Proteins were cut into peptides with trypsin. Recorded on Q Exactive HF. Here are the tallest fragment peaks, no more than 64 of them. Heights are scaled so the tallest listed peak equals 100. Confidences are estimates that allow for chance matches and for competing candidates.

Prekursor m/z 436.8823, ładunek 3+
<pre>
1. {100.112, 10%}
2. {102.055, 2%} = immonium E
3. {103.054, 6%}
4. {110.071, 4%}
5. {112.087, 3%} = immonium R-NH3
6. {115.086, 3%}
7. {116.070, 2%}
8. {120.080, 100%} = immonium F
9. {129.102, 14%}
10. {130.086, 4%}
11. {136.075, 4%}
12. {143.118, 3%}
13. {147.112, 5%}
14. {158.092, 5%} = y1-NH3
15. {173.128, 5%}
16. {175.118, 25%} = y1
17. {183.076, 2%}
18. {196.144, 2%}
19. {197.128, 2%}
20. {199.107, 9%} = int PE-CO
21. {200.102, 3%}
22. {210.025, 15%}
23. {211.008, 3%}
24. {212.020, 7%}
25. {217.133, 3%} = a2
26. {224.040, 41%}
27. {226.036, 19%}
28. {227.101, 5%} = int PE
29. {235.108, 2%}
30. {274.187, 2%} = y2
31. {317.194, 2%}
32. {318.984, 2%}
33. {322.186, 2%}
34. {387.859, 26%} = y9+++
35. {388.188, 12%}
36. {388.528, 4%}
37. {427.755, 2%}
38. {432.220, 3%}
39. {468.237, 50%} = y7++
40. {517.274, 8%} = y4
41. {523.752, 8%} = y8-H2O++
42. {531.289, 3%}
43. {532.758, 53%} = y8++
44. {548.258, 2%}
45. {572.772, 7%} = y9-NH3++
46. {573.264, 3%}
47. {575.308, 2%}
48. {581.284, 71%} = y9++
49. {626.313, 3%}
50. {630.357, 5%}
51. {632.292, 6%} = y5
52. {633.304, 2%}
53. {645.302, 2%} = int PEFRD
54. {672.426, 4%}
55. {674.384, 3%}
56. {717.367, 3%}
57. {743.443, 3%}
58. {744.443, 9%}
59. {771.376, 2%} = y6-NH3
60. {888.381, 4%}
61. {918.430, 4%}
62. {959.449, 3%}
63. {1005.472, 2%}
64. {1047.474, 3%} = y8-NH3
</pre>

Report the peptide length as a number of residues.
10 residues long.

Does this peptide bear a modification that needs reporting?
The answer is no.

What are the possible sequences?
FPEFRDENVR
Match probability: 99%
Could also be: none in contention